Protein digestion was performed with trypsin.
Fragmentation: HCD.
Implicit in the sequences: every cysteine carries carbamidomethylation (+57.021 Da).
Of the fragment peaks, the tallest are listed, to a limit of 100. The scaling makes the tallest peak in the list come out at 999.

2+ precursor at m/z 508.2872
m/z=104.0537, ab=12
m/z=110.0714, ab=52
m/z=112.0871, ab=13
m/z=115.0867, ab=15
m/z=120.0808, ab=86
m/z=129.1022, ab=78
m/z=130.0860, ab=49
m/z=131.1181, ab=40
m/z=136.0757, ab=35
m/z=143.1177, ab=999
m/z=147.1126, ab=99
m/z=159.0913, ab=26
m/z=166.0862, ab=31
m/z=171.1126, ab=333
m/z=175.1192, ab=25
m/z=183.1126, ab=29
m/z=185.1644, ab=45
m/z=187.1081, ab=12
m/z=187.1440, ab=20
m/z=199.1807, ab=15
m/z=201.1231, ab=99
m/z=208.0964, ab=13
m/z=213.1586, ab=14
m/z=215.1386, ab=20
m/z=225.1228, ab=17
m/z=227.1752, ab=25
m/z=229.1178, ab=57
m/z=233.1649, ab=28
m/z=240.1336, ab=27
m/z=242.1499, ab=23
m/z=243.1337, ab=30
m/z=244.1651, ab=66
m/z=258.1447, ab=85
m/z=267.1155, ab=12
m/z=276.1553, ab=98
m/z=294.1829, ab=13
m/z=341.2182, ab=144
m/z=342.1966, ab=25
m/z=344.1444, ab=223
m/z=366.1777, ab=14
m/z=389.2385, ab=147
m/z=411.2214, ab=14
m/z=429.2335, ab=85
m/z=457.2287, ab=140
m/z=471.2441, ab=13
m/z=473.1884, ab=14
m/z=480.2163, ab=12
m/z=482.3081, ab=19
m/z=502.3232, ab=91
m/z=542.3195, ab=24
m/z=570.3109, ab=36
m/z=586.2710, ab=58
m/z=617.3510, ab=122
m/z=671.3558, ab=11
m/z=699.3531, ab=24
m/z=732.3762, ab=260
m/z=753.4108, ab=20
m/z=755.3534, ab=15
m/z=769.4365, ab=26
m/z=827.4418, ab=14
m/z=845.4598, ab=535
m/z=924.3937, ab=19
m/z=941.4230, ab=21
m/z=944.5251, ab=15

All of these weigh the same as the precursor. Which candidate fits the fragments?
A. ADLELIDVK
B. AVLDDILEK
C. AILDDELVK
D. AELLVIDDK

B, that is, AVLDDILEK. Matched b and y ions per candidate: 2 for A, 9 for B, 2 for C and 2 for D.

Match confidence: very strong, 99%
Annotated peaks: y1-H2O+ 129.1022, y1-NH3+ 130.0860, a2+ 143.1177, y1+ 147.1126, b2+ 171.1126, int(VL-CO) 185.1644, int(IL-CO) 199.1807, int(LD-CO) 201.1231, int(VL) 213.1586, int(LE-CO) 215.1386, int(LE-H2O) 225.1228, int(IL) 227.1752, int(LD) 229.1178, int(LE) 243.1337, y2-H2O+ 258.1447, y2+ 276.1553, int(LDD) 344.1444, y3+ 389.2385, int(LDDI) 457.2287, int(DILE) 471.2441, y4+ 502.3232, y5+ 617.3510, y6+ 732.3762, y7+ 845.4598, y8+ 944.5251